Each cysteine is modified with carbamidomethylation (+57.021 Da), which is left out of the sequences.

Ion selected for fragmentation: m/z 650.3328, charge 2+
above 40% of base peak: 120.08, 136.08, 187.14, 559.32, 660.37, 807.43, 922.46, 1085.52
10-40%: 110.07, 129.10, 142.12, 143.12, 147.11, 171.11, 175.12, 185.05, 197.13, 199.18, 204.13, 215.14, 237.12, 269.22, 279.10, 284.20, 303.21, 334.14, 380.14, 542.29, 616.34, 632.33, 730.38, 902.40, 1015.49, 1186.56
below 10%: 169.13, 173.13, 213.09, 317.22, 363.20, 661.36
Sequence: ITYDFTPVSTR - 99%
Mods: none
Molecular formula: C59H90N14O19
Calculated mass: 1298.6507 Da
Mass error: +0.3 ppm
Share of listed intensity explained: 67%
Bonds covered: 8 of 10
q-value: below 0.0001
Taxon: Mytilus edulis
Fragment assignments:
m/z 175.12: y1
m/z 363.20: y3
m/z 559.32: y5
m/z 660.37: y6
m/z 807.43: y7
m/z 922.46: y8
m/z 1085.52: y9
m/z 1186.56: y10
m/z 215.14: b2
m/z 542.29: y5-NH3
m/z 197.13: b2-H2O
m/z 187.14: a2
m/z 279.10: int. YD
m/z 380.14: int. TYD
m/z 120.08: F immonium
m/z 136.08: Y immonium

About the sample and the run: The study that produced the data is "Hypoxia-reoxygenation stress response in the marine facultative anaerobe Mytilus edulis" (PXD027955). Sample: Mytilus edulis. Sample conditions: material: digestive gland mitochondria; extract: phosphoprotein enrichment; treatment: hypoxia-reoxygenation (10 min anoxia, 15 min reoxygenation). Digest: trypsin. Instrument: Q Exactive.